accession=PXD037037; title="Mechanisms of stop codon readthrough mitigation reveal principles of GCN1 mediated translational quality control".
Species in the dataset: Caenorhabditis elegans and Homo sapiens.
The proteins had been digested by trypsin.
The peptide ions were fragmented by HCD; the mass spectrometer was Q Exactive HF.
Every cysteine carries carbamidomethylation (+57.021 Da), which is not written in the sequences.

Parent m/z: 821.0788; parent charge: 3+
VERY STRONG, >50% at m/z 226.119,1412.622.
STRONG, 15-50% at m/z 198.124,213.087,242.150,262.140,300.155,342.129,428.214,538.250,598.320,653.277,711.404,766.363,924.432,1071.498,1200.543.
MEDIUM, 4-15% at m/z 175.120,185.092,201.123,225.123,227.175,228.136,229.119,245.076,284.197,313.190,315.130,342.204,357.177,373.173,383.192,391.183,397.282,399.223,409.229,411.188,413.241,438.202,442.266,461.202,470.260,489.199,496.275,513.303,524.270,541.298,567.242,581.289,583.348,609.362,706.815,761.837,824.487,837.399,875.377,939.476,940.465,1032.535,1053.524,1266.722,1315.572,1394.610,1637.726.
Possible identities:
- LQADILGIPQPDEFSALDFEDK	0.99
Modifications: none
Precursor mass error: +3.5 ppm
Taxon: Caenorhabditis elegans
Neutral mass: 2460.215 Da
Peaks accounted for: 262.140 -> y2 | 391.183 -> y3 | 538.250 -> y4 | 653.277 -> y5 | 766.363 -> y6 | 837.399 -> y7 | 924.432 -> y8 | 1071.498 -> y9 | 1200.543 -> y10 | 1315.572 -> y11 | 1412.622 -> y12 | 706.815 -> y12²⁺ | 1637.726 -> y14 | 242.150 -> b2 | 313.190 -> b3 | 428.214 -> b4 | 541.298 -> b5 | 711.404 -> b7 | 824.487 -> b8 | 373.173 -> y3-H2O | 1394.610 -> y12-H2O | 761.837 -> y13-H2O²⁺ | 225.123 -> b2-NH3 | 411.188 -> b4-NH3 | 524.270 -> b5-NH3 | 513.303 -> a5 | 185.092 -> int(PD-CO) | 198.124 -> int(PQ-CO) | 201.123 -> int(DI-CO) | 213.087 -> int(PD) | 226.119 -> int(PQ) | 227.175 -> int(IL) | 229.119 -> int(DI) | 245.076 -> int(DE) | 284.197 -> int(ILG) | 300.155 -> int(ADI) | 315.130 -> int(QAD) | 342.129 -> int(PDE) | 342.204 -> int(DIL) | 397.282 -> int(ILGI) | 399.223 -> int(DILG) | 413.241 -> int(ADIL) | 489.199 -> int(PDEF) | 567.242 -> int(PQPDE)